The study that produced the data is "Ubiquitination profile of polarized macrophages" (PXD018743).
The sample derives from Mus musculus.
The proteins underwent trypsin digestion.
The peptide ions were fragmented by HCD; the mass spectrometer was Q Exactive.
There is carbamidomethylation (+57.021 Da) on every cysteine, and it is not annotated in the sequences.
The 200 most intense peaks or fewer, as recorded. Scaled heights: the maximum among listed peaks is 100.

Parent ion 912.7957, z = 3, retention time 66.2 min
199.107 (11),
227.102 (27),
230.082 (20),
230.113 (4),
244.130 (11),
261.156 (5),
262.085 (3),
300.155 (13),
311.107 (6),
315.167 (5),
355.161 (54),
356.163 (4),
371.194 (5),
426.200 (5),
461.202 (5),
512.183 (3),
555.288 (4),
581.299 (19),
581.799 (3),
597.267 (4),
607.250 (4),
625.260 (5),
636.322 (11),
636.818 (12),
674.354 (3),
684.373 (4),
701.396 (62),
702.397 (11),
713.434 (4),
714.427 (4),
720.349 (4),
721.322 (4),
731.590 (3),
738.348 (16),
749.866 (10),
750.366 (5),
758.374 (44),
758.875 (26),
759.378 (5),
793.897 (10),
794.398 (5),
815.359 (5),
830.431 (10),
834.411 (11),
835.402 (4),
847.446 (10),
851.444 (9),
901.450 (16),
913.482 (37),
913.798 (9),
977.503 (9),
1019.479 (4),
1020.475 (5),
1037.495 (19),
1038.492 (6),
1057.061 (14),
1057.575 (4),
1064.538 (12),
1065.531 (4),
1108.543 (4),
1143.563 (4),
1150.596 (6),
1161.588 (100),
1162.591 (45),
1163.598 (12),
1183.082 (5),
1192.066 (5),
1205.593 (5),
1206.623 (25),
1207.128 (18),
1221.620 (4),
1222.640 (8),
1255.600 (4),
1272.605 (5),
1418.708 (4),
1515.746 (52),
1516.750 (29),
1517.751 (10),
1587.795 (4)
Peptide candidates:
1. YM[+15.9949]NSLLIGELAPEQPSFEPTK[+114.0429]NK, probable
Formula: C121H190N30O40S
Monoisotopic mass: 2735.3476 Da
Precursor error: +6.4 ppm
Matched intensity: 78%
Backbone bonds with an ion: 15 of 22
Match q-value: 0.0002
Protein match: Acyl-CoA (8-3)-desaturase (Fads1, Q920L1)
Position in protein: 87-109
Taxon: Mus musculus
Neutral mass: 2735.365 Da
Order not fixed by the main ion series: Y1-M2, N3-S4, G8-E9, E13-Q14, P19-K21, N22-K23
Peak identities: y9 1161.588, y5 701.396, int. PEQ 355.161, y12 1515.746, y9 13C 1162.591, y12^2 758.374, y12 13C 1516.750, int. PE 227.102, y12^2 13C 758.875, b9 1037.495, y9^2 581.299, b6 738.348, int. IGE 300.155, y9 13C2 1163.598, y10-17^2 636.818, y8 1064.538, int. PT 199.107, y10-18^2 636.322, y5 13C 702.397, b7-17 834.411, y2-17 244.130, y12-17^2 749.866, y13^2 793.897, y12 13C2 1517.751, y6 830.431, y7 977.503, b7 851.444, b9 13C 1038.492, b10 1150.596, b2 311.107, y12^2 13C2 759.378, y13^2 13C 794.398, int. NSL 315.167, int. GELA 371.194, y12-17^2 13C 750.366, y10-17 1272.605, y2 261.156, int. PSFE 461.202, b5 625.260, int. APEQ 426.200, b9-17 1020.475, b9-18 1019.479, int. PEQ 13C 356.163, b11 1221.620, y9-18 1143.563, b5-18 607.250, y11 1418.708, int. PTK[+114.0429]N 555.288, b6-17 721.322, b6-18 720.349, y5-17 684.373, a5 597.267, b4 512.183, b6-64 674.354, int. M[+15.9949]N 262.085, y9^2 13C 581.799